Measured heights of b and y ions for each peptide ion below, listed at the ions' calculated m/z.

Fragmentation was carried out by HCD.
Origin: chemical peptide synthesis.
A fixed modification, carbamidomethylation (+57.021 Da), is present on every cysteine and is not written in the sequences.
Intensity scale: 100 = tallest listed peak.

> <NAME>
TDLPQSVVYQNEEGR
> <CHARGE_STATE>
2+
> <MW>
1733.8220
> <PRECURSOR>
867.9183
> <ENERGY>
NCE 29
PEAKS
175.1190	1% y1
217.0819	12% b2
232.1404	7% y2
330.1660	7% b3
361.1830	5% y3
427.2187	2% b4
490.2256	3% y4
555.2773	3% b5
604.2686	13% y5
642.3093	3% b6
654.8126	2% y11²⁺
703.3389	100% y12²⁺
732.3271	17% y6
741.3777	5% b7
759.8810	10% y13²⁺
840.4462	3% b8
895.3904	57% y7
994.4589	72% y8
1093.5272	22% y9
1180.5593	49% y10
1308.6179	11% y11
1405.6707	27% y12

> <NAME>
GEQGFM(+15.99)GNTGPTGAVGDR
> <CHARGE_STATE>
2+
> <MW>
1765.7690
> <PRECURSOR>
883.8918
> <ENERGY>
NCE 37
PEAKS
175.1190	67% y1
187.0713	26% b2
290.1459	8% y2
315.1299	10% b3
347.1674	66% y3
372.1514	14% b4
446.2358	35% y4
517.2729	17% y5
519.2198	5% b5
574.2944	43% y6
675.3420	10% y7
723.2767	1% b7
772.3948	57% y8
829.4163	100% y9
855.3810	2% y17²⁺
930.4639	57% y10
1044.5068	22% y11
1101.5283	75% y12
1248.5637	8% y13
1395.6321	2% y14
1452.6536	4% y15

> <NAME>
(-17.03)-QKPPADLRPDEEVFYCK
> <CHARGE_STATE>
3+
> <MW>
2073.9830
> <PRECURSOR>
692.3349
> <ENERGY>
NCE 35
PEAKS
147.1128	46% y1
169.0972	9% b3²⁺
240.1343	57% b2
307.1435	100% y2
309.1412	4% y4²⁺
337.1870	32% b3
367.1976	5% b7²⁺
470.2068	36% y3
505.2769	4% b5
551.2880	1% b10²⁺
615.8093	2% b11²⁺
617.2752	19% y4
620.3038	9% b6
671.8085	3% y10²⁺
680.3306	7% b12²⁺
716.3436	9% y5
728.3505	50% y11²⁺
729.8648	10% b13²⁺
785.8640	9% y12²⁺
821.3825	19% y13²⁺
845.3862	4% y6
869.9089	65% y14²⁺
918.4352	19% y15²⁺
974.4288	4% y7
1186.5085	4% y9
1455.6937	3% y11